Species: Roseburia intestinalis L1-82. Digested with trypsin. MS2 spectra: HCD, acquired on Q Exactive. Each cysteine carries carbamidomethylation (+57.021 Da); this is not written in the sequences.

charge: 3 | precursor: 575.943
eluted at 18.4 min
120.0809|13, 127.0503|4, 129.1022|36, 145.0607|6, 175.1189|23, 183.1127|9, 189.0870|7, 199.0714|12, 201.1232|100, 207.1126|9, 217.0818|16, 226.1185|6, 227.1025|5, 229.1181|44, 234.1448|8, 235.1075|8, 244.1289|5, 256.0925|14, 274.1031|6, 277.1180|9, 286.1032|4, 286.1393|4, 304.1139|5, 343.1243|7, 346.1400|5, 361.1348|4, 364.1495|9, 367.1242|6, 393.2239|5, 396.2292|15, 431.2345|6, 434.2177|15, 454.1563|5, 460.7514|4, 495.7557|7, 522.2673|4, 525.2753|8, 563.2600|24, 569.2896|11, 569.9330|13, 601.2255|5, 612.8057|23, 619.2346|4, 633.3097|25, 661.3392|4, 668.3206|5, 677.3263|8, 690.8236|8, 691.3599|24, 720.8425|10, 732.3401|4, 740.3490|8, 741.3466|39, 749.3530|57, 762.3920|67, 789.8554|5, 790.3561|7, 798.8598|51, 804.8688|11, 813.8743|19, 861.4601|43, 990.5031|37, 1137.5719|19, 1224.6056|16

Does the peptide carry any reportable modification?
Nope.

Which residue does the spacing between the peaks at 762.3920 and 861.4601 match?
The residue mass of valine (V) is 99.0684, which matches the gap of 99.0681.

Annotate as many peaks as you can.
120.0809 Imm-F | 127.0503 internal GS-H2O | 145.0607 internal GS | 175.1189 y1 | 189.0870 internal SE-CO | 199.0714 internal SE-H2O | 201.1232 a2 | 207.1126 internal SF-CO | 217.0818 internal SE | 229.1181 b2 | 235.1075 internal SF | 256.0925 internal EGS-H2O | 274.1031 internal EGS | 277.1180 internal FE | 286.1032 internal SES-H2O | 286.1393 b3 | 304.1139 internal SES | 346.1400 internal ESF-H2O | 361.1348 internal GSES | 364.1495 internal ESF | 431.2345 y7++ | 434.2177 y3 | 495.7557 y8++ | 563.2600 y4 | 569.2896 y9++ | 569.9330 precursor-H2O+++ | 612.8057 y10++ | 668.3206 y11-H2O++ | 677.3263 y11++ | 691.3599 y5 | 720.8425 y12++ | 740.3490 y13-H2O++ | 749.3530 y13++ | 762.3920 y6 | 804.8688 y14-H2O++ | 813.8743 y14++ | 861.4601 y7 | 990.5031 y8 | 1137.5719 y9 | 1224.6056 y10

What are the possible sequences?
VEGSESFEVAKECVR, 99%

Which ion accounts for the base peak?
The peak at m/z 201.1232 comes from a2, that is, the first 2 residues (VE), charge 1+, minus CO.

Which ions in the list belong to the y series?
y1, y3, y4, y5, y6, y7, y8, y9, y10, y11, y12, y13 and y14.